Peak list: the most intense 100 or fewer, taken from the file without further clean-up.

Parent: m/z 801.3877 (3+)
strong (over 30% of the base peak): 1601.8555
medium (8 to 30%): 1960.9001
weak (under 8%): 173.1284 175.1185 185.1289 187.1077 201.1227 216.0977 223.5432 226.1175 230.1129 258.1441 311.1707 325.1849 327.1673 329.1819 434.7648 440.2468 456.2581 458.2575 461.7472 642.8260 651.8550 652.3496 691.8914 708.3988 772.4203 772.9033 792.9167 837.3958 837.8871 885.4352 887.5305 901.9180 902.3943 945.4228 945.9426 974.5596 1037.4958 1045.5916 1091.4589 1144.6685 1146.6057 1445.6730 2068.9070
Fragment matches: 175.12 y1, 885.44 y7, 1445.67 y12, 837.40 y14(2+), 901.92 y15(2+), 945.42 y16(2+), 1960.90 y17, 1037.50 y18(2+), 201.12 b2, 329.18 b3, 311.17 b3-H2O, 173.13 a2
Proposed sequence: LSQLASELDATMQEAHRNMTR [90%]
Mods: none
Elemental formula: C97H164N32O35S2
Monoisotopic mass: 2401.1478 Da
From protein: Putative transcriptional regulator, ArsR family (NVIE_029230, A0A060HUV1)
Position in protein: 37-57

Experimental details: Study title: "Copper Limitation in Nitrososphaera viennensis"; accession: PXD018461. Biological source: Nitrososphaera viennensis EN76. Sample conditions: strain: EN76; material: cells; treatment: copper limitation (TETA chelator); time: 13 days; extract: TRIzol protein extract. The sample was digested using trypsin. Instrument = Q Exactive Plus. These are deconvoluted peaks, so an ion of higher charge, the precursor included, can appear at its 1+ m/z.